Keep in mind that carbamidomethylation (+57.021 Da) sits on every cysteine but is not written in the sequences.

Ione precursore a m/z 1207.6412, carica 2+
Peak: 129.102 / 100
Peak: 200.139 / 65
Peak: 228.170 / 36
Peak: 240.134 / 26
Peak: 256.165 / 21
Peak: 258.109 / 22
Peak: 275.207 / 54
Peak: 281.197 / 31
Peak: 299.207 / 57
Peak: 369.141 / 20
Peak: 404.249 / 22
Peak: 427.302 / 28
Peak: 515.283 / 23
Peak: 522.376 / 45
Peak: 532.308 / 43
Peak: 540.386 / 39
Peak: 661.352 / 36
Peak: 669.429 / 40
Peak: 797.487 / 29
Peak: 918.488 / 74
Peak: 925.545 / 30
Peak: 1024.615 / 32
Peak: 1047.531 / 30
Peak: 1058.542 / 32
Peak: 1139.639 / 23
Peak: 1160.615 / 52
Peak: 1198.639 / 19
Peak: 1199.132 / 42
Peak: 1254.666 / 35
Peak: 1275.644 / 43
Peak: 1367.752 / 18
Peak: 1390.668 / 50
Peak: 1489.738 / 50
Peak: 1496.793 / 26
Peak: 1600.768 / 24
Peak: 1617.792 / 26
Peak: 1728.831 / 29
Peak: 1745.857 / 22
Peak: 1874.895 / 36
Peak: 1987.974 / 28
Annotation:
275.207	y2 +KK
404.249	y3 +E
532.308	y4 +Q
661.352	y5 +E
918.488	y8 +GSL
1047.531	y9 +E
1160.615	y10 +L
1275.644	y11 +D
1390.668	y12 +D
1489.738	y13 +V
1617.792	y14 +Q
1745.857	y15 +Q
1874.895	y16 +E
1987.974	y17 +L
1058.542	y18²⁺ +K
200.139	b2 +AK
299.207	b3 +V
427.302	b4 +K
540.386	b5 +L
669.429	b6 +E
797.487	b7 +Q
925.545	b8 +Q
1024.615	b9 +V
1139.639	b10 +D
1254.666	b11 +D
1367.752	b12 +L
1496.793	b13 +E
129.102	y1-H2O
515.283	y4-NH3
1600.768	y14-NH3
1728.831	y15-NH3
281.197	b3-H2O
522.376	b5-H2O
1198.639	parent-H2O²⁺
1199.132	parent-NH3²⁺
228.170	int(KV)
258.109	int(EQ)
Best candidate: AKVKLEQQVDDLEGSLEQEKK
Match probability: 99%
Competing matches: none close
Chemical formula: C103H176N28O38
Backbone bonds with an ion: 16 of 20

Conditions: The sample under study is from Homo sapiens. Sample conditions: clinical group: histologically normal; time: fetal; material: heart; extract: basic reversed-phase peptide fractionation; method: basic reversed-phase fractionation, LTQ Orbitrap Elite; fraction: 10. Digestion protease: trypsin. The data were collected using HCD fragmentation.